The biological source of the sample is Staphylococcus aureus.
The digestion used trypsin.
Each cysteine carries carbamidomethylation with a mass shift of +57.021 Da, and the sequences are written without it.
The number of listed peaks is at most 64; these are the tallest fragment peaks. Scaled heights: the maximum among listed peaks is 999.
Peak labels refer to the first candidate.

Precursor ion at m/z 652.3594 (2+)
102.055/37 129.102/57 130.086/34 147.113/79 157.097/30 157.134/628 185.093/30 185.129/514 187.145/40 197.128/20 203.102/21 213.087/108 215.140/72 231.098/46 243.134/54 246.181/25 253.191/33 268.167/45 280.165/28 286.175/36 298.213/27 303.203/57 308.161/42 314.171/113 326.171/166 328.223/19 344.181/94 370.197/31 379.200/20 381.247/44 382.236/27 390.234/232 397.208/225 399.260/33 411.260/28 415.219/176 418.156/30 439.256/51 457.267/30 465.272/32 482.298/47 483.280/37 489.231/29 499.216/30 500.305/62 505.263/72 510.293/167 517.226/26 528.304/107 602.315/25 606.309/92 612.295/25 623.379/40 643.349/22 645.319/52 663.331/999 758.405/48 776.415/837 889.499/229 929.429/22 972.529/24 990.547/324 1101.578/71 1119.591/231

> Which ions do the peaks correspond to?
147.113 -> y1+ +K; 246.181 -> y2+ +V; 303.203 -> y3+ +G; 390.234 -> y4+ +S; 505.263 -> y5+ +D; 606.309 -> y6+ +T; 663.331 -> y7+ +G; 776.415 -> y8+ +L; 889.499 -> y9+ +L; 990.547 -> y10+ +T; 1119.591 -> y11+ +E; 185.129 -> b2+ +AL; 314.171 -> b3+ +E; 415.219 -> b4+ +T; 528.304 -> b5+ +L; 129.102 -> y1-H2O+; 130.086 -> y1-NH3+; 645.319 -> y7-H2O+; 758.405 -> y8-H2O+; 972.529 -> y10-H2O+; 1101.578 -> y11-H2O+; 397.208 -> b4-H2O+; 510.293 -> b5-H2O+; 623.379 -> b6-H2O+; 157.134 -> a2+; 286.175 -> a3+; 500.305 -> a5+; 643.349 -> parent-H2O++; 157.097 -> int(GV); 187.145 -> int(TL-CO); 197.128 -> int(TL-H2O); 203.102 -> int(ET-CO); 213.087 -> int(ET-H2O); 215.140 -> int(TL); 231.098 -> int(ET); 243.134 -> int(LE); 326.171 -> int(LET-H2O); 328.223 -> int(TLL); 344.181 -> int(LET); 457.267 -> int(LETL); 102.055 -> imm(E)

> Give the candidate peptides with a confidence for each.
1. ALETLLGTDSGVK, 99%

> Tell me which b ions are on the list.
b2, b3, b4 and b5.

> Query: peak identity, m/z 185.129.
The peak at m/z 185.129 belongs to b2+, i.e. the first 2 residues (AL), charge 1+.